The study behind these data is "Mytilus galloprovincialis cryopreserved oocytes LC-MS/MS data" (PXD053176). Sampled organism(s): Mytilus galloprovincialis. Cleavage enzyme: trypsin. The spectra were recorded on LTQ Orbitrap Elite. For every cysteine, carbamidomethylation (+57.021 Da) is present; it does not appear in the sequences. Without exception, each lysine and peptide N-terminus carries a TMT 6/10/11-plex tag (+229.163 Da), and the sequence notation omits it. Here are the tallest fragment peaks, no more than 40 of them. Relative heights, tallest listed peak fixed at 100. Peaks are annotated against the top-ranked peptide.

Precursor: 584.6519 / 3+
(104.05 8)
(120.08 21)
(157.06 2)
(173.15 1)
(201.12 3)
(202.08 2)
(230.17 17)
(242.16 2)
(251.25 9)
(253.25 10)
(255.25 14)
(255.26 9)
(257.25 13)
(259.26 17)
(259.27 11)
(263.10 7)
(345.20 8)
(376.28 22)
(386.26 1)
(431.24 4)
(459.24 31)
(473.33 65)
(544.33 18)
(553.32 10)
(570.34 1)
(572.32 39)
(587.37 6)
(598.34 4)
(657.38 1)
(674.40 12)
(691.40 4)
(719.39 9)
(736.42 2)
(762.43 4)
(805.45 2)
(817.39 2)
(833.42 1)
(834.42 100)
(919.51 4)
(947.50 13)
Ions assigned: 376.28 [y1 +K], 473.33 [y2 +P], 587.37 [y3 +N], 674.40 [y4 +S], 805.45 [y5 +M], 345.20 [b1 +D], 459.24 [b2 +N], 572.32 [b3 +L], 719.39 [b4 +F], 834.42 [b5 +D], 947.50 [b6 +L], 570.34 [y3-NH3], 657.38 [y4-NH3], 817.39 [b5-NH3], 431.24 [a2], 544.33 [a3], 691.40 [a4], 919.51 [a6], 202.08 [SN internal], 263.10 [FD internal], 104.05 [immonium M], 120.08 [immonium F], 230.17 [whole tag]
Top hit: DNLFDLMSNPK (99%)
Elemental formula: C72[13C]8H128N16[15N]2O23S; Calculated monoisotopic mass: 1750.9330 Da; Share of listed intensity explained: 78%; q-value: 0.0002; Neutral mass: 1750.934 Da; Residues whose order the peaks leave open: none